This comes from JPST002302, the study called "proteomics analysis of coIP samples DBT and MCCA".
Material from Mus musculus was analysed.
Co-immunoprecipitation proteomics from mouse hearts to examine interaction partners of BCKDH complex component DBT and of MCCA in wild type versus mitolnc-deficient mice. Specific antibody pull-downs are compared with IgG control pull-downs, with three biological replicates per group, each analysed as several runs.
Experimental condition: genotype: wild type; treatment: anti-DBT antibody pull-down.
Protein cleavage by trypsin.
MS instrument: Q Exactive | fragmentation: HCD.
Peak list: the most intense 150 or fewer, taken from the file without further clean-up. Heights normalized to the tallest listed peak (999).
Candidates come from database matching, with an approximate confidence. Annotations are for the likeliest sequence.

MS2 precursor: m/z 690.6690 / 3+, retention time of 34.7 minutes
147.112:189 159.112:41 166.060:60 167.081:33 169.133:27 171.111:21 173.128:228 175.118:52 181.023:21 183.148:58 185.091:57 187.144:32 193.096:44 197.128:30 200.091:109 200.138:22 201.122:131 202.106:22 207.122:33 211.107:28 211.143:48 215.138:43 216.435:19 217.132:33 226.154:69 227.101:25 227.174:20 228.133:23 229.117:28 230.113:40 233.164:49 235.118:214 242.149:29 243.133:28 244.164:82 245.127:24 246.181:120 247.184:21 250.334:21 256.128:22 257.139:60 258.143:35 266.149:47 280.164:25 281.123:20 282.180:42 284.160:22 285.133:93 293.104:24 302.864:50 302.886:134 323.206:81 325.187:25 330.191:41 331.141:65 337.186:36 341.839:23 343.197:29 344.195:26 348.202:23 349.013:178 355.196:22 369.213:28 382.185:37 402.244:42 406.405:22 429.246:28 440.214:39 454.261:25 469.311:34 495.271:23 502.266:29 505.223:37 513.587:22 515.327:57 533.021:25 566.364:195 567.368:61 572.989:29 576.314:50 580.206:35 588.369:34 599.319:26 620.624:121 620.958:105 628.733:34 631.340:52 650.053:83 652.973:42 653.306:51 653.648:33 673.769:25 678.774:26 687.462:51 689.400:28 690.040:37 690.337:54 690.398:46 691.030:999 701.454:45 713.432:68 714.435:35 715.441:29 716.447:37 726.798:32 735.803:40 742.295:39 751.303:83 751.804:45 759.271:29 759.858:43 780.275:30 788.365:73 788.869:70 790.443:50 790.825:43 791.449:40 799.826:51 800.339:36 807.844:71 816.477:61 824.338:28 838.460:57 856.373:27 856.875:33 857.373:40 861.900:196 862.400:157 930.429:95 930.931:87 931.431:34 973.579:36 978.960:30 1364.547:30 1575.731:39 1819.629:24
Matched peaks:
- y1 +K, 147.112
- y2 +V, 246.181
- y4++ +QL, 244.164
- y5 +T, 588.369
- y6 +L, 701.454
- y7 +D, 816.477
- y12++, 759.858
- y13 +G, 1575.731
- y13++, 788.365
- y14++ +F, 861.900
- y15++ +H, 930.429
- y15+++, 620.624
- y16++ +P, 978.960
- y16+++, 652.973
- b2 +IP, 211.143
- b3 +H, 348.202
- b4 +F, 495.271
- b14++, 856.373
- y4-H2O, 469.311
- b3-H2O, 330.191
- b7-H2O, 857.373
- a2, 183.148
- internal LTQ-H2O, 325.187
- internal LTQ, 343.197
- internal PHF, 382.185
- y2 M+1, 247.184
- y15+++ M+1, 620.958
- y16+++ M+1, 653.306
- y13++ M+1, 788.869
- b14++ M+1, 856.875
- y14++ M+1, 862.400
- y15++ M+1, 930.931
- y15++ M+2, 931.431
Peptide matches:
1) IPHFGYC[Carbamidomethyl]DEIDLTQLVK with a sodium ion in place of a proton (+21.982 Da); the site is not settled, high
From protein: Lipoamide acyltransferase component of branched-chain alpha-keto acid dehydrogenase complex, mitochondrial (Dbt, P53395); Position in protein: 273-289; Organism: Mus musculus; Neutral mass: 2068.985 Da